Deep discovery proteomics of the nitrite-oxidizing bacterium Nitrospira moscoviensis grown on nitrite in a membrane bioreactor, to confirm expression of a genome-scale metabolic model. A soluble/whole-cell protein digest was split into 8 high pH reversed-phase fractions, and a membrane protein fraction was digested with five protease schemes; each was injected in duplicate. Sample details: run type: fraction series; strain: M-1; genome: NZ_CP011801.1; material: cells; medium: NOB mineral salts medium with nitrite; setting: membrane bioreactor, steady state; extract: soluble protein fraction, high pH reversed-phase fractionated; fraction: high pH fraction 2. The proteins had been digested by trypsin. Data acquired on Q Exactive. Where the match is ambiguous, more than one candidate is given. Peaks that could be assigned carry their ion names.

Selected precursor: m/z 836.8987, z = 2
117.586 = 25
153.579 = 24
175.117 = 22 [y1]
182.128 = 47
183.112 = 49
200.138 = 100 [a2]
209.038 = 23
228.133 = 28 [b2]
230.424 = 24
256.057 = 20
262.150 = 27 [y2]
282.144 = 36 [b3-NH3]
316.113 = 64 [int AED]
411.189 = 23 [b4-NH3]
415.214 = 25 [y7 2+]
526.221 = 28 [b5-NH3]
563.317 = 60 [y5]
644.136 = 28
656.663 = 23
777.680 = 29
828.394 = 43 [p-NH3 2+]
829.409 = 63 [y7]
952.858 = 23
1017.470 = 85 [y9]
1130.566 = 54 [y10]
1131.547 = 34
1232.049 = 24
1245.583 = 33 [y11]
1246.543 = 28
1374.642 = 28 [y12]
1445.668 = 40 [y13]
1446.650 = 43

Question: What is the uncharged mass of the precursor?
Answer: From (m/z − 1.00728) × 2 we get 1671.783 Da.

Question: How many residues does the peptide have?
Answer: Peptide length = 15 residues.

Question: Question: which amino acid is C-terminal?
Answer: Arginine, symbol R.

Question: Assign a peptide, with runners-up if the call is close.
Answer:
1. QVAEDIGMHESTISR	secure, 99%

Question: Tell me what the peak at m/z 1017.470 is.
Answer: Identity of m/z 1017.470: y9 - the last 9 residues (GMHESTISR), charge 1+.

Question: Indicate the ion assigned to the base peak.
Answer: m/z 200.138 represents a2, namely the first 2 residues (QV), charge 1+, minus CO.

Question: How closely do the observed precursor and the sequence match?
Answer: The calculated m/z is 836.9016, so the error is -3.5 ppm.

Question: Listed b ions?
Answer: b2.